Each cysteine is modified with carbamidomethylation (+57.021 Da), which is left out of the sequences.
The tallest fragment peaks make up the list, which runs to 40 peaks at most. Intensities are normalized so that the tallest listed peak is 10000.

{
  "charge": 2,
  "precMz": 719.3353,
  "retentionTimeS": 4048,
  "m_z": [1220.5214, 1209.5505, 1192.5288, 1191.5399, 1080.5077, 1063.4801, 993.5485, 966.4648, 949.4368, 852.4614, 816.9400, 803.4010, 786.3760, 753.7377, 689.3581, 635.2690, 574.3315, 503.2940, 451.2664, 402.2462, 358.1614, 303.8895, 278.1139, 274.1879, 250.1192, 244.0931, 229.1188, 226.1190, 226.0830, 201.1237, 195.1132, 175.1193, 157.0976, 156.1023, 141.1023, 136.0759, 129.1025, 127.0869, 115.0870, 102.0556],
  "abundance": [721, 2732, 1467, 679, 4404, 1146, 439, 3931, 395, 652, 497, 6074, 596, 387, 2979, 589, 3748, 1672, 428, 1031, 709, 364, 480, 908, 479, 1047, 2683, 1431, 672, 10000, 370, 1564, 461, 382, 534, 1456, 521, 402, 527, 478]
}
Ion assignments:
175.1193 → y(1)
274.1879 → y(2)
402.2462 → y(3)
503.2940 → y(4)
574.3315 → y(5)
689.3581 → y(6)
803.4010 → y(7)
966.4648 → y(8)
1080.5077 → y(9)
1209.5505 → y(10)
229.1188 → b(2)
358.1614 → b(3)
635.2690 → b(5)
786.3760 → y(7)-NH3
949.4368 → y(8)-NH3
1063.4801 → y(9)-NH3
1191.5399 → y(10)-H2O
1192.5288 → y(10)-NH3
201.1237 → a(2)
226.0830 → int EN-H2O
244.0931 → int EN
250.1192 → int NY-CO
278.1139 → int NY
102.0556 → Imm-E
136.0759 → Imm-Y
Best candidate: DIENYNDATQVR
Chance of being right: 0.99
Modifications: none; Elemental formula: C59H92N18O24; Error: +2.0 ppm; Observed mass: 1436.656 Da; Order not fixed by the main ion series: D1-I2

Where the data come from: Sample: Homo sapiens. The sample: material: stimulated saliva; extract: LysC and trypsin digest; method: nano-LC C18 reversed phase, Q Exactive HF, top12 DDA HCD. Fragmentation was done with HCD.